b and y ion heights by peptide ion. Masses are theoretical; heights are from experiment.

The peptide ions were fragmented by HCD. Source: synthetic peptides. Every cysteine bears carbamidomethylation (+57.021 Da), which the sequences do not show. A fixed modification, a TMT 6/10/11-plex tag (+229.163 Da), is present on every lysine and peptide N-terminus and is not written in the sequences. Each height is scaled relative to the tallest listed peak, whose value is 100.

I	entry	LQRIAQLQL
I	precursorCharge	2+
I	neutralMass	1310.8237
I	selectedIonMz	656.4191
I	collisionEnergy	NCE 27
peak_mz,height [%],assignment
260.160,11,y2
343.254,9,b1
373.245,5,y3
406.271,2,b5²⁺
470.301,8,b6²⁺
526.843,20,b7²⁺
590.872,100,b8²⁺
627.414,3,b3
811.535,4,b5
939.594,7,b6
969.584,6,y8
1052.678,10,b7

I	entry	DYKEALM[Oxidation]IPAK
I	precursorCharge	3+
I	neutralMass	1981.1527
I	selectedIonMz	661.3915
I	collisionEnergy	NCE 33
peak_mz,height [%],assignment
272.686,14,y3²⁺
345.197,12,b1
376.276,26,y1
433.263,3,b3²⁺
447.313,12,y2
497.784,23,b4²⁺
508.260,2,b2
533.303,37,b5²⁺
544.366,100,y3
589.845,49,b6²⁺
657.450,10,y4
663.362,35,b7²⁺
719.904,7,b8²⁺
804.485,2,y5
819.489,1,y10²⁺
994.561,2,b4
1065.598,2,b5
1178.682,2,b6
1325.718,1,b7

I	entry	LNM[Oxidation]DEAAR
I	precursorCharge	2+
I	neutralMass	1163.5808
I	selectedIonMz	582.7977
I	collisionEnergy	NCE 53
peak_mz,height [%],assignment
175.119,100,y1
246.156,9,y2
317.193,37,y3
343.254,37,b1
446.236,51,y4
457.297,33,b2
561.263,13,y5
719.360,3,b4

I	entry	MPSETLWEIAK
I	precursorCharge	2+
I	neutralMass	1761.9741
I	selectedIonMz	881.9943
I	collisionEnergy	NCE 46
peak_mz,height [%],assignment
361.211,100,b1
376.276,49,y1
447.313,49,y2
458.263,6,b2
545.295,11,b3
560.397,26,y3
674.338,35,b4
689.440,16,y4
775.386,34,b5
875.519,9,y5
888.470,17,b6
988.603,2,y6
1074.549,4,b7
1203.592,4,b8

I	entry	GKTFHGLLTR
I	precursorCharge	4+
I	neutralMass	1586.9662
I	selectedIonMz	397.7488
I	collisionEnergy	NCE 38
peak_mz,height [%],assignment
175.119,39,y1
276.167,12,y2
322.728,14,b2²⁺
343.880,8,b5³⁺
348.711,7,y6²⁺
362.887,7,b6³⁺
373.252,57,b3²⁺
389.251,35,y3
438.276,3,b8³⁺
446.786,100,b4²⁺
502.335,17,y4
515.316,7,b5²⁺
543.827,10,b6²⁺
559.356,56,y5
696.415,7,y6
707.435,6,b9²⁺

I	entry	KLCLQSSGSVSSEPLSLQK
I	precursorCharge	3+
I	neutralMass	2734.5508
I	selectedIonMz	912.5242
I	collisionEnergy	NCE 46
peak_mz,height [%],assignment
294.218,15,b1²⁺
350.760,21,b2²⁺
376.276,100,y1
430.775,78,b3²⁺
487.317,56,b4²⁺
504.334,64,y2
551.346,92,b5²⁺
587.428,67,b1
594.862,34,b6²⁺
617.418,27,y3
638.378,23,b7²⁺
666.889,33,b8²⁺
700.512,18,b2
702.401,8,y11²⁺
704.450,56,y4
710.405,37,b9²⁺
817.534,12,y5
860.543,27,b3
914.587,27,y6
973.627,14,b4
1101.685,15,b5

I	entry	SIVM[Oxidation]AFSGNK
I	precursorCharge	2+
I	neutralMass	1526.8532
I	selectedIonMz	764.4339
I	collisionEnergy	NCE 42
peak_mz,height [%],assignment
317.202,100,b1
376.276,28,y1
430.286,74,b2
490.319,10,y2
529.355,44,b3
547.340,25,y3
634.372,24,y4
676.390,4,b4
747.427,2,b5
781.441,14,y5
852.478,12,y6

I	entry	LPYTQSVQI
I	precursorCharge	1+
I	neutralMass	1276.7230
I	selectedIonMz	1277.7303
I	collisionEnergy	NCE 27
peak_mz,height [%],assignment
343.254,57,b1
440.307,4,b2
574.320,3,y5
603.370,25,b3
675.367,3,y6
704.418,26,b4
832.477,47,b5
919.509,51,b6
935.483,100,y8
1018.577,89,b7
1146.636,56,b8

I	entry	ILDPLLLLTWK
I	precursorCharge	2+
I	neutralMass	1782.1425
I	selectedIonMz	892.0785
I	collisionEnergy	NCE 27
peak_mz,height [%],assignment
343.254,18,b1
376.276,14,y1
456.338,14,b2
562.355,10,y2
571.365,100,b3
663.403,14,y3
664.413,2,y9²⁺
776.487,8,y4
781.502,4,b5
889.571,8,y5
894.586,10,b6
1002.655,2,y6
1007.670,6,b7
1120.754,6,b8
1212.792,51,y8
1221.802,2,b9
1327.819,4,y9
1440.903,4,y10

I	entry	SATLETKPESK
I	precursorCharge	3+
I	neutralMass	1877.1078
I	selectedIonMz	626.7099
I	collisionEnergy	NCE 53
peak_mz,height [%],assignment
317.202,82,b1
376.276,31,y1
388.239,76,b2
463.308,54,y2
489.287,100,b3
592.350,12,y3
602.371,32,b4
689.403,64,y4
731.414,42,b5
832.461,11,b6

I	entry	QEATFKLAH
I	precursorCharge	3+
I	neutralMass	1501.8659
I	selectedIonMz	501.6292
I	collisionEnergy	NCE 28
peak_mz,height [%],assignment
120.081,3,imm F
156.077,50,y1
227.114,8,y2
340.198,3,y3
358.229,1,b1
422.766,1,y5²⁺
487.271,4,b2
508.808,1,y7²⁺
558.308,4,b3
582.345,40,b6²⁺
638.887,48,b7²⁺
659.356,5,b4
674.405,100,b8²⁺
697.456,2,y4
806.425,1,b5